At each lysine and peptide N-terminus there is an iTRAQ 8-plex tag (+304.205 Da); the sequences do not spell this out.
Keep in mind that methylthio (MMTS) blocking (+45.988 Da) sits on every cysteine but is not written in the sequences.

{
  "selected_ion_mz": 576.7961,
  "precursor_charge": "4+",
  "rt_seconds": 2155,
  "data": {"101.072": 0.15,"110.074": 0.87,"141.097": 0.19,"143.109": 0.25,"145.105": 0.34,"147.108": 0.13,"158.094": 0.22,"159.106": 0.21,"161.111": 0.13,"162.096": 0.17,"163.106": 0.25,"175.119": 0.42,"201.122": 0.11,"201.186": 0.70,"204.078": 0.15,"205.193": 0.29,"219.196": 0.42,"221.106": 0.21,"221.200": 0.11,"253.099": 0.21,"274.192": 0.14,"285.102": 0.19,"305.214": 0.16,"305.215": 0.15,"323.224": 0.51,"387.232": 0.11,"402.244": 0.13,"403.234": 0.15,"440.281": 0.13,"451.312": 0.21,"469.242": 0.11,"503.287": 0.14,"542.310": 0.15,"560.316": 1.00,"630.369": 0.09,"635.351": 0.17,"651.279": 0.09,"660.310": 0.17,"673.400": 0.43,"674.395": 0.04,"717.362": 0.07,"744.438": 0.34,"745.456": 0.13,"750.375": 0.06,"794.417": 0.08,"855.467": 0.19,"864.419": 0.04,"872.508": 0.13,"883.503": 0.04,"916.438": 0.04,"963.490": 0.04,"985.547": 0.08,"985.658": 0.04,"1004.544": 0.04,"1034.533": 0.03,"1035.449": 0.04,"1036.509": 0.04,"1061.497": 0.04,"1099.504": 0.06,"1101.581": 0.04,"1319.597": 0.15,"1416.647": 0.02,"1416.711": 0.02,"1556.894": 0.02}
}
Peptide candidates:
1. M[+15.9949]HTTFEHDIQALGTQVR	99%
Molecular formula: C92[13C]7H158N29[15N]O31S
Share of listed intensity explained: 34%
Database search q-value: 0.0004
Protein: Spectrin beta chain, non-erythrocytic 1 (SPTBN1, Q01082)
Protein positions: 1845-1861
Protein's organism: Homo sapiens
Order not shown by the fragments: M1-D8
Annotated peaks:
immonium Q	101.07
y1-17	158.09
y1	175.12
y2	274.19
tag ion	305.21
y3	402.24
y4	503.29
y5-18	542.31
y5	560.32
b8^2+	660.31
y6	673.40
y7	744.44
y8-17	855.47
b12-17^2+	864.42
y8	872.51
b8	1319.60

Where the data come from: The origin of the sample is Homo sapiens. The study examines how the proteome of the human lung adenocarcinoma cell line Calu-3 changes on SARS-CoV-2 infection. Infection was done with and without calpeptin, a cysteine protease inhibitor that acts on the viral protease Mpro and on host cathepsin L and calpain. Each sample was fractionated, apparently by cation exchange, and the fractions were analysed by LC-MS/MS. Cell lysate proteins digested and fractionated (apparently cation exchange, CEX fractions); 85 min LC gradient on a TripleTOF 5600. Recorded for this sample: strain: Calu-3; material: cells. Enzyme: trypsin. MS instrument: TripleTOF 5600.